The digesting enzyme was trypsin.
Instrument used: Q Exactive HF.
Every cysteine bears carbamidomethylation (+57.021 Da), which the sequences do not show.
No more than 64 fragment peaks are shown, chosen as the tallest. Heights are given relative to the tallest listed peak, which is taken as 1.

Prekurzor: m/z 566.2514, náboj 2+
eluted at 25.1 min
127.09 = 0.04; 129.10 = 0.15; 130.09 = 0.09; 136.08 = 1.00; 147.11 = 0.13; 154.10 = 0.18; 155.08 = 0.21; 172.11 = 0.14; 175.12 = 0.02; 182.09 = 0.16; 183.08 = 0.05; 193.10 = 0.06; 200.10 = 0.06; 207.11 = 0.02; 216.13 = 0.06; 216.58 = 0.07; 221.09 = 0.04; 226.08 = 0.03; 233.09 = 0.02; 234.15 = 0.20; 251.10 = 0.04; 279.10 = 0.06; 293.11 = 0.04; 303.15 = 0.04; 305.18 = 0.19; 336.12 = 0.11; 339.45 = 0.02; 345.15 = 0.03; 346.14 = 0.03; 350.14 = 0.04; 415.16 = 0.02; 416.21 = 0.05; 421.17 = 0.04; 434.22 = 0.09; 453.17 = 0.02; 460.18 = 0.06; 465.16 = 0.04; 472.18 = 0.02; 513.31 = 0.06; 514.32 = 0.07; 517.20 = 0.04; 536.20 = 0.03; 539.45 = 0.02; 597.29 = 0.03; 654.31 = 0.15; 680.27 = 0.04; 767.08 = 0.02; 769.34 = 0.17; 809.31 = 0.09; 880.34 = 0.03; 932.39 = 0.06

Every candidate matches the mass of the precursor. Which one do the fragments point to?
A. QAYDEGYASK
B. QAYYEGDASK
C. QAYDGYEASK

C (QAYDGYEASK).

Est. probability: 99%
Labelled peaks: y1-H2O (129.10) | y1-NH3 (130.09) | Y immonium (136.08) | y1 (147.11) | a2 (172.11) | b2-H2O (182.09) | b2-NH3 (183.08) | internal-GY-CO (193.10) | b2 (200.10) | y2-H2O (216.13) | internal-GY (221.09) | y2 (234.15) | internal-YD-CO (251.10) | internal-YD (279.10) | internal-YE (293.11) | y3 (305.18) | internal-YDG (336.12) | b3-H2O (345.15) | b3-NH3 (346.14) | internal-AYD (350.14) | y4-H2O (416.21) | internal-GYEA (421.17) | y4 (434.22) | b4-H2O (460.18) | internal-DGYE (465.16) | b5-H2O (517.20) | y5 (597.29) | y6 (654.31) | b6-H2O (680.27) | y7 (769.34) | b7-H2O (809.31) | b8-H2O (880.34) | y8 (932.39)